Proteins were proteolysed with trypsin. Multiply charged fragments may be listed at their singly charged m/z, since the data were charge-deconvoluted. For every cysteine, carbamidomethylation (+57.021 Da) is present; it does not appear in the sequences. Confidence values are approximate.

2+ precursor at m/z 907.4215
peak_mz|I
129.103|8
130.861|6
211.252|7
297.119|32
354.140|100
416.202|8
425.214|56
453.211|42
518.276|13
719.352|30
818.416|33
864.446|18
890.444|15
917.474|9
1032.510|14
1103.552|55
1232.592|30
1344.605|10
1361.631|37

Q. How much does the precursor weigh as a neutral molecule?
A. First m/z − 1.00728, then × 2: 1812.828 Da.

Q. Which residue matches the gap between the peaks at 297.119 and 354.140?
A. Difference 57.021, in line with glycine (G) (residue mass 57.021).

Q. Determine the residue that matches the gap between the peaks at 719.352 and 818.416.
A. gap=99.064; residue=valine (V); residue mass=99.068

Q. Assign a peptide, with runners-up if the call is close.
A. [Gln->pyro-Glu]-QNAGVEEADVVSNHAYK (confidence 99%)

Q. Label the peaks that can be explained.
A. 129.103 = y1-H2O, 297.119 = b3, 354.140 = b4, 425.214 = a5, 453.211 = b5, 518.276 = y4, 719.352 = y6, 818.416 = y7, 1032.510 = y9, 1103.552 = y10, 1232.592 = y11, 1344.605 = y12-NH3, 1361.631 = y12

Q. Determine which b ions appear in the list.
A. b3, b4 and b5.

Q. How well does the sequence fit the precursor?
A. The mass error is +0.3 ppm, as the calculated m/z is 907.4212.